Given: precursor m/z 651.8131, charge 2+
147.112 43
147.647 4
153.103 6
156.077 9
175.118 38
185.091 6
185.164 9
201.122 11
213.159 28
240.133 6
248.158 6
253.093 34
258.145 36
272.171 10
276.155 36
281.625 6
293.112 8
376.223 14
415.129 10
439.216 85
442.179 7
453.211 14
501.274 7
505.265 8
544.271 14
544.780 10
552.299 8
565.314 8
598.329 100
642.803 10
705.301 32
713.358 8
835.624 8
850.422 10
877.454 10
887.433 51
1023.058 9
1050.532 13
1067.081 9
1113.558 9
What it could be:
1. HDSLHDPAAPSR (high)
Modified residues: none
Formula: C54H83N19O19
Monoisotopic mass: 1301.6113 Da
Precursor error: +0.3 ppm
Matched intensity: 36%
Bond coverage: 6 of 11
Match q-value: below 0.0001
Source protein: Ankyrin repeat and SAM domain-containing protein 1A (ANKS1A, Q92625)
Protein positions: 885-896
Residues whose order the peaks leave open: H1-D2, S3-L4, A8-S11
Labelled peaks: 598.329 y6+, 175.118 y1+, 253.093 b2+, 705.301 b6+, 453.211 b4+, 1050.532 y10+, 850.422 y8+, 642.803 precursor-H2O++, 713.358 y7+, 501.274 y5+, 240.133 internal PAA

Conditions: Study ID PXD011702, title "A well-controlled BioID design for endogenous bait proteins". Sample origin: Homo sapiens. The sample: strain: HCT116; material: cells; treatment: doxorubicin and biotin; dose: doxorubicin 1 µM; biotin 50 µM; time: 24 h; medium: McCoy's 5A with dialyzed FBS; extract: streptavidin enrichment of biotinylated proteins. The digest was prepared with trypsin. Source instrument: Q Exactive. Fragment peaks have been charge-reduced to 1+ wherever their charge could be determined.